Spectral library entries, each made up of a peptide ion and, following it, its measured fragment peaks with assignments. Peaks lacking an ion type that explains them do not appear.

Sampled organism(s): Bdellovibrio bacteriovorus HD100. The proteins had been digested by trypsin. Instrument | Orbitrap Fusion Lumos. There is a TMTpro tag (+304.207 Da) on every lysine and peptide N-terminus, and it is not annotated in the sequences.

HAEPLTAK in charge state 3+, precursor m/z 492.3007
> (183.149;353) internal PL-CO
> (211.144;129) internal PL
> (221.640;485) b1^2
> (227.102;87) internal EP
> (257.158;250) b2^2
> (294.181;124) internal PLT-H2O
> (298.139;80) internal AEP
> (305.214;127) intact tag
> (312.191;49) internal PLT
> (321.680;480) b3^2
> (370.206;900) b4^2
> (408.269;91) y5-H2O^2
> (414.278;178) a1
> (417.274;59) y5^2
> (442.273;859) b1
> (451.319;579) y1
> (485.315;64) a2
> (513.310;396) b2
> (522.356;674) y2
> (605.393;42) y3-H2O
> (614.357;207) a3
> (623.404;999) y3
> (642.352;834) b3
> (736.487;204) y4
> (833.540;131) y5
Reliability: 99%

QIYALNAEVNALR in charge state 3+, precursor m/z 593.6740
> (136.075;498) imm. Y
> (175.119;179) y1
> (186.087;131) internal NA
> (299.169;82) internal ALN
> (305.214;113) intact tag
> (405.277;107) a1
> (433.272;650) b1
> (473.282;160) y4
> (546.355;999) b2
> (572.350;359) y5
> (701.390;397) y6
> (709.418;626) b3
> (772.429;263) y7
> (780.455;677) b4
> (869.443;152) y8-NH3
> (886.472;485) y8
> (982.531;124) y9-NH3
> (1053.564;108) y10-NH3
Reliability: 99%

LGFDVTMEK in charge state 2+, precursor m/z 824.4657
> (305.214;374) intact tag
> (390.303;354) a1
> (418.298;634) b1
> (451.320;591) y1
> (475.319;212) b2
> (580.362;342) y2
> (594.395;149) a3
> (622.386;192) b3
> (711.403;382) y3
> (737.414;999) b4
> (808.487;75) a5
> (812.447;533) y4
> (815.458;134) p-H2O^2
> (836.480;471) b5
> (893.506;84) y5-H2O
> (911.515;421) y5
> (919.517;63) b6-H2O
> (937.528;321) b6
> (1026.540;166) y6
> (1050.558;86) b7-H2O
> (1068.564;146) b7
> (1173.614;114) y7
> (1197.610;325) b8
> (1230.632;401) y8
Reliability: 99%

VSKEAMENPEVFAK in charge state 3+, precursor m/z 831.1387
> (227.103;98) internal PE
> (305.214;254) intact tag
> (404.283;250) b1
> (451.320;714) y1
> (522.357;629) y2
> (526.833;185) b4^2
> (562.352;317) b5^2
> (627.875;183) b6^2
> (669.425;831) y3
> (692.394;382) b7^2
> (740.906;91) b8-NH3^2
> (749.414;999) b8^2
> (768.493;312) y4
> (825.464;201) p-NH3^3
> (862.462;428) b10^2
> (897.541;151) y5
> (912.003;181) b11^2
> (994.588;621) y6
> (1108.636;120) y7
Reliability: 99%